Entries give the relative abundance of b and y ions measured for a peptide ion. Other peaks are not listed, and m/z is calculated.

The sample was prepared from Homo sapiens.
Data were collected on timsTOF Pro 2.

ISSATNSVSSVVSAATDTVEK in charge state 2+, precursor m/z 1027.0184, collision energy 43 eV
276.155 (0.667) [y(2)]
359.193 (0.641) [b(4)]
460.240 (0.564) [b(5)]
574.283 (0.603) [b(6)]
591.298 (0.680) [y(5)]
661.315 (0.641) [b(7)]
692.346 (0.615) [y(6)]
760.384 (0.923) [b(8)]
763.383 (0.987) [y(7)]
834.420 (0.680) [y(8)]
847.416 (0.308) [b(9)]
921.452 (0.782) [y(9)]
1020.521 (0.423) [y(10)]
1033.516 (0.449) [b(11)]
1119.589 (0.436) [y(11)]
1132.584 (1.000) [b(12)]
1206.621 (0.128) [y(12)]
1219.616 (0.128) [b(13)]
1290.654 (0.282) [b(14)]
1293.653 (0.410) [y(13)]
1479.754 (0.397) [y(15)]

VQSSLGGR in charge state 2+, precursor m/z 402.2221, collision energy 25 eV
289.162 (0.302) [y(3)]
315.166 (0.311) [b(3)]
402.246 (0.492) [y(4)]
489.278 (0.248) [y(5)]
576.310 (1.000) [y(6)]
629.325 (0.219) [b(7)]
704.369 (0.386) [y(7)]

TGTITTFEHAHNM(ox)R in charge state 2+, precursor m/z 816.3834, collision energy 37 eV
436.197 (0.945) [y(3)]
573.256 (1.000) [y(4)]
644.293 (0.727) [y(5)]
781.352 (0.509) [y(6)]
910.395 (0.455) [y(7)]
988.473 (0.873) [b(9)]
1057.463 (0.873) [y(8)]
1059.510 (0.818) [b(10)]
1158.511 (0.636) [y(9)]
1196.569 (0.800) [b(11)]
1259.559 (0.818) [y(10)]

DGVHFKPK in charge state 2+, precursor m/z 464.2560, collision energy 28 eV
244.166 (0.380) [y(2)]
272.124 (0.341) [b(3)]
372.261 (1.000) [y(3)]
409.183 (0.394) [b(4)]
519.329 (0.418) [y(4)]
556.251 (0.250) [b(5)]
656.388 (0.163) [y(5)]
684.346 (0.336) [b(6)]
755.456 (0.236) [y(6)]
781.399 (0.048) [b(7)]
812.478 (0.212) [y(7)]

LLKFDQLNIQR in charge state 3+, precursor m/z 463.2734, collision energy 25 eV
303.178 (0.197) [y(2)]
373.216 (0.278) [b(6)(2+)]
416.262 (0.348) [y(3)]
486.779 (0.318) [b(8)(2+)]
502.339 (0.318) [b(4)]
517.275 (0.116) [y(8)(2+)]
530.305 (1.000) [y(4)]
581.322 (0.313) [y(9)(2+)]
617.366 (0.263) [b(5)]
637.864 (0.344) [y(10)(2+)]
643.389 (0.268) [y(5)]
745.424 (0.500) [b(6)]
771.447 (0.207) [y(6)]
858.508 (0.414) [b(7)]
886.474 (0.404) [y(7)]
972.551 (0.051) [b(8)]
1033.542 (0.359) [y(8)]
1161.637 (0.202) [y(9)]

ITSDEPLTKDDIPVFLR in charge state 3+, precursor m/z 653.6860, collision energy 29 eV
316.200 (0.841) [y(5)(2+)]
546.241 (0.338) [b(5)]
608.291 (0.303) [b(11)(2+)]
631.393 (0.372) [y(5)]
664.833 (0.572) [b(12)(2+)]
707.409 (1.000) [y(12)(2+)]
762.893 (0.172) [b(14)(2+)]
771.930 (0.414) [y(13)(2+)]
829.443 (0.317) [y(14)(2+)]
857.425 (0.172) [b(8)]
872.959 (0.435) [y(15)(2+)]
923.483 (0.841) [y(16)(2+)]
974.531 (0.255) [y(8)]
1102.625 (0.379) [y(9)]
1316.757 (0.138) [y(11)]
1328.658 (0.276) [b(12)]

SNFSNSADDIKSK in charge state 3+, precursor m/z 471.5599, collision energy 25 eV
234.145 (0.309) [y(2)]
349.151 (0.304) [b(3)]
353.193 (0.475) [y(6)(2+)]
362.240 (0.199) [y(3)]
432.227 (0.514) [y(8)(2+)]
436.183 (0.437) [b(4)]
489.249 (1.000) [y(9)(2+)]
532.765 (0.895) [y(10)(2+)]
590.351 (0.403) [y(5)]
606.299 (0.354) [y(11)(2+)]
637.258 (0.249) [b(6)]
705.378 (0.520) [y(6)]
776.415 (0.321) [y(7)]
863.447 (0.420) [y(8)]
977.490 (0.276) [y(9)]
1064.522 (0.260) [y(10)]

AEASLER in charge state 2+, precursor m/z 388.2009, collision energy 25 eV
304.162 (0.139) [y(2)]
417.246 (0.102) [y(3)]
504.278 (0.537) [y(4)]
575.315 (1.000) [y(5)]
704.357 (0.139) [y(6)]

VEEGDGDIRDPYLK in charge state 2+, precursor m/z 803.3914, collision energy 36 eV
423.260 (0.460) [y(3)]
520.313 (0.889) [y(4)]
530.209 (0.413) [b(5)]
904.525 (0.619) [y(7)]
1076.573 (0.571) [y(9)]
1086.470 (1.000) [b(10)]
1248.622 (0.937) [y(11)]
1346.586 (0.746) [b(12)]
1459.670 (0.349) [b(13)]

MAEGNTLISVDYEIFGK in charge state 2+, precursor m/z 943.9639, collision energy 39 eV
389.149 (0.438) [b(4)]
604.240 (0.614) [b(6)]
717.324 (0.702) [b(7)]
756.393 (0.211) [y(6)]
830.408 (0.807) [b(8)]
1057.520 (0.965) [y(9)]
1170.604 (1.000) [y(10)]
1283.688 (0.438) [y(11)]

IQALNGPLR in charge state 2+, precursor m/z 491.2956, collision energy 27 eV
242.150 (0.138) [b(2)]
288.203 (0.034) [y(2)]
313.187 (0.053) [b(3)]
385.256 (0.043) [y(3)]
426.271 (0.031) [b(4)]
442.277 (0.082) [y(4)]
540.314 (0.028) [b(5)]
556.320 (0.351) [y(5)]
597.336 (0.025) [b(6)]
669.404 (0.102) [y(6)]
740.441 (1.000) [y(7)]
807.472 (0.033) [b(8)]
868.500 (0.144) [y(8)]

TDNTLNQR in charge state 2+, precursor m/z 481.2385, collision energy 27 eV
217.082 (0.383) [b(2)]
303.178 (0.393) [y(2)]
331.125 (0.342) [b(3)]
417.220 (0.709) [y(3)]
432.173 (0.571) [b(4)]
530.305 (0.775) [y(4)]
631.352 (0.995) [y(5)]
745.395 (1.000) [y(6)]
860.422 (0.107) [y(7)]